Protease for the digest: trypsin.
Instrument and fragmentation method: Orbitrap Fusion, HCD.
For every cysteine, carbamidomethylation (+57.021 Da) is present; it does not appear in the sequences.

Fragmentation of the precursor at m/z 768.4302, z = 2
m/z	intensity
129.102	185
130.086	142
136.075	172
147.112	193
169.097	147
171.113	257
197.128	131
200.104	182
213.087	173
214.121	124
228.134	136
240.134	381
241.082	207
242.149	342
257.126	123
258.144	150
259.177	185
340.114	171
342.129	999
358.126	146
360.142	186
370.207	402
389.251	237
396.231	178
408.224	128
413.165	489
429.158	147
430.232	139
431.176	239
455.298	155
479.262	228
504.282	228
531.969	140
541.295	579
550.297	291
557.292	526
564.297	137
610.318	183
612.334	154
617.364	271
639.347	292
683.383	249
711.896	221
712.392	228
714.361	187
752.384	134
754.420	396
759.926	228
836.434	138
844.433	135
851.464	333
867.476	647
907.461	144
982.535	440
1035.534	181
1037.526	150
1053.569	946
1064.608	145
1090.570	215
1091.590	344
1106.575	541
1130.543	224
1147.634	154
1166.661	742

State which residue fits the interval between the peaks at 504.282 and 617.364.
Measured gap 113.082 versus residue mass 113.084: a match to leucine or isoleucine (L/I).

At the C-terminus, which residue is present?
Lysine, written K.

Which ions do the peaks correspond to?
ion	m/z
y1	147.112
y3	389.251
y4	504.282
y5	617.364
y6	754.420
y8	982.535
y9	1053.569
y10	1166.661
y12++	683.383
y13++	711.896
b2	171.113
b3	242.149
b4	370.207
y1-H2O	129.102
y1-NH3	130.086
y11-NH3++	639.347
p-NH3++	759.926
internal GAQ	257.126
internal DLHL	479.262
y13++ 13C	712.392

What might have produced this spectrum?
LGAQLADLHLDNKK
Conf.: confident, 99%

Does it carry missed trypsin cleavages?
Cleavage did not occur after K13; the total is 1.

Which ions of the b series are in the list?
b2, b3 and b4.

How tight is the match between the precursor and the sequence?
Referenced to the computed m/z of 768.4306, the error is -0.6 ppm.